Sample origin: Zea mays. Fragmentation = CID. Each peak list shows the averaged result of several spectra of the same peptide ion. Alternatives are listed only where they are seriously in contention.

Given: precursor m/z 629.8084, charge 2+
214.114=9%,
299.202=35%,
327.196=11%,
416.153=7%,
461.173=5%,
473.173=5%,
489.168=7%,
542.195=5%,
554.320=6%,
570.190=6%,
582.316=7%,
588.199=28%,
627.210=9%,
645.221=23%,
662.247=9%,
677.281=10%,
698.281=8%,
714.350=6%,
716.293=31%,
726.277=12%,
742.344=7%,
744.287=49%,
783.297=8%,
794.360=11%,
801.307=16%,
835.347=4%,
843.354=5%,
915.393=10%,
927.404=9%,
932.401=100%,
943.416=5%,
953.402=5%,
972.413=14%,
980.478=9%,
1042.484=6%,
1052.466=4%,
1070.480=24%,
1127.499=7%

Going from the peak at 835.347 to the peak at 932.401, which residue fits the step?
Gap: 97.054 | Match: proline (P) | Residue mass: 97.053

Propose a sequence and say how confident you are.
* VGGIPGTC(+57.02)GDGVGL | 99%

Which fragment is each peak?
b_3 = 214.114, a_4 = 299.202, b_4 = 327.196, int. PGTC(+57.02) = 416.153, int. PGTC(+57.02)G = 473.173, a_7 = 554.320, b_7 = 582.316, int. PGTC(+57.02)GD = 588.199, y_7 = 677.281, a_8 = 714.350, b_8 = 742.344, y_9 = 835.347, y_10 = 932.401, b_11-H2O = 953.402, a_12 = 1042.484, b_12-H2O = 1052.466, b_12 = 1070.480, b_13 = 1127.499

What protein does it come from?
ATP synthase protein MI25 (P09004), residues 206 to 219.

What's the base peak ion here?
The ion at m/z 932.401 is y_10, corresponding to the last 10 residues (PGTCGDGVGL), charge 1+.

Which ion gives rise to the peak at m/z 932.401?
m/z 932.401 is y_10: the last 10 residues (PGTCGDGVGL), charge 1+.

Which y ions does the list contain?
y7, y9 and y10.